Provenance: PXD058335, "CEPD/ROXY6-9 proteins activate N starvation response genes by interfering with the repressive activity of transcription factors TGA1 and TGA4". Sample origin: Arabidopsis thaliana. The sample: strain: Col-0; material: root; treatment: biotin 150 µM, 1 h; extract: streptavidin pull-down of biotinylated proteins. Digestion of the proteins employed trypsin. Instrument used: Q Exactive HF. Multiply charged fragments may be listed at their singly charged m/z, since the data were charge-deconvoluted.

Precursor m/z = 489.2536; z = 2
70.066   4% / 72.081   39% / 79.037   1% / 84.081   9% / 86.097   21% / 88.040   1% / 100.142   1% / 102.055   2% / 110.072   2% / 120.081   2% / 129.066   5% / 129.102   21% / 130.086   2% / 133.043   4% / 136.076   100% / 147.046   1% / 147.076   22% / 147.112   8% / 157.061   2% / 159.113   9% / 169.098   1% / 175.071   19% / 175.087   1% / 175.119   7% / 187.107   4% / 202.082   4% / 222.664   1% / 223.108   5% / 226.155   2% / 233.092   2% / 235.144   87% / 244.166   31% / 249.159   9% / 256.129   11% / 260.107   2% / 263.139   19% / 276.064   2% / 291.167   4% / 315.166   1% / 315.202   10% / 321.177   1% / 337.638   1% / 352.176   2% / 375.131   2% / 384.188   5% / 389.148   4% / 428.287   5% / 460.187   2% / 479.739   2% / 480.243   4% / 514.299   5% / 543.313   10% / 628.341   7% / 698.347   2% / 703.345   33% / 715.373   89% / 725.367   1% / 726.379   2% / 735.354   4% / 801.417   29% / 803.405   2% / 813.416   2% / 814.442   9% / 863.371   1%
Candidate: YVSNLPER (98%)
Modified residues: none | Chemical formula: C43H68N12O14 | Calculated mass: 976.4978 Da | Error: -5.3 ppm | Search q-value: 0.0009 | Measured neutral mass: 976.493 Da | Order taken from the database: L5-E7
Annotation: 136.076 -> immonium Y; 715.373 -> y6; 235.144 -> a2; 72.081 -> immonium V; 86.097 -> immonium L/I; 263.139 -> b2; 814.442 -> y7; 159.113 -> int(VS-CO); 175.119 -> y1; 628.341 -> y5; 384.188 -> y3-NH3; 514.299 -> y4; 187.107 -> int(VS); 202.082 -> int(SN); 70.066 -> immonium P; 102.055 -> immonium E; 698.347 -> y6-NH3; 315.166 -> int(SNL); 169.098 -> int(VS-H2O)